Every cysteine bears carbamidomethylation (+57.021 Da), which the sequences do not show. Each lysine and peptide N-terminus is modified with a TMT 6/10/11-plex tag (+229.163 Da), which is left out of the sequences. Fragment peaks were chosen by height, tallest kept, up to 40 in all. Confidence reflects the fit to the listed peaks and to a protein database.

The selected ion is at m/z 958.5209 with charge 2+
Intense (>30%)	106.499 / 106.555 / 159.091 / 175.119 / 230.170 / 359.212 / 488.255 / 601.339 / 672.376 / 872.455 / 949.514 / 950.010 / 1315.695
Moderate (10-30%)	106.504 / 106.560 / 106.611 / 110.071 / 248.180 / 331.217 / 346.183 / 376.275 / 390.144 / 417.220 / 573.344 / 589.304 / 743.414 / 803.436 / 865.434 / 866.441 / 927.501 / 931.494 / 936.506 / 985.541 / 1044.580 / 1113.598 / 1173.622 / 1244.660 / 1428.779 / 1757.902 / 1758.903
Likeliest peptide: EEIAAEIQTLTAAGNR (almost certain)
Chemical formula: C78[13C]4H139N22[15N]O29
Precursor mass error: +3.1 ppm
Share of listed intensity explained: 70%
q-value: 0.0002
Protein: Bifunctional protein FolD (folD, A0ABX6NIS6)
Organism: Oceanidesulfovibrio marinus
Order taken from the database: T9-L10, G14-N15
Fragment assignments: y1 175.119, y3 346.183, y4 417.220, y6 589.304, y8 803.436, y9 931.494, y10 1044.580, y11 1173.622, y12 1244.660, y13 1315.695, b1 359.212, b2 488.255, b3 601.339, b4 672.376, b5 743.414, b6 872.455, b7 985.541, b8 1113.598, b11 1428.779, a1 331.217, a3 573.344, p-H2O²⁺ 949.514, p-NH3²⁺ 950.010, tag ion 230.170

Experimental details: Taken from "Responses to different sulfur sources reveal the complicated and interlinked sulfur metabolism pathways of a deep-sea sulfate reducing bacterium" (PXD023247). The material is from Oceanidesulfovibrio marinus. Sample conditions: run type: fraction series; strain: CS1; material: cells. The protease used was trypsin. Run on Q Exactive Plus, fragmented with HCD.